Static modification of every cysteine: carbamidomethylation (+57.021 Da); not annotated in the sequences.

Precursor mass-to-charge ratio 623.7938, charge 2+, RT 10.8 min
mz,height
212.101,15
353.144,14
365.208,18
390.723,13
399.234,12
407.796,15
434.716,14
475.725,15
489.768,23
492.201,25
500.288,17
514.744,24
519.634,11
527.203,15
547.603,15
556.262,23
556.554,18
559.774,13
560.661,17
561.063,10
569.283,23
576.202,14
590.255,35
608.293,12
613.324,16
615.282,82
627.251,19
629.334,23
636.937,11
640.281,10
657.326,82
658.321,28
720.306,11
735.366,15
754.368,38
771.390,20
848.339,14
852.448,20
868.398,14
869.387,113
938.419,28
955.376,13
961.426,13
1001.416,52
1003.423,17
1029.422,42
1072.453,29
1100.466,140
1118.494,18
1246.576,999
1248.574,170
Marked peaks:
| m/z | ion |
|---|---|
| 590.255 | y5 |
| 848.339 | y7 +EE |
| 961.426 | y8 +I |
| 399.234 | b3 +ERI |
| 657.326 | b5 +EE |
| 754.368 | b6 +P |
| 869.387 | b7 +D |
| 1029.422 | b8 +C |
| 1100.466 | b9 +A |
| 640.281 | b5-NH3 |
| 615.282 | precursor-NH3^2 |
Hits: {"ERIEEPDCAK": "confident, 98%"}
PTMs: only the fixed ones; Chemical formula: C50H83N15O20S; Error: +5.7 ppm; Intensity explained: 24%; Backbone bonds with an ion: 7 of 9; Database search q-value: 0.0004; Neutral mass: 1245.573 Da

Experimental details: Enzymatic digestion was performed using trypsin. The mass spectrometer used for acquisition was timsTOF Pro.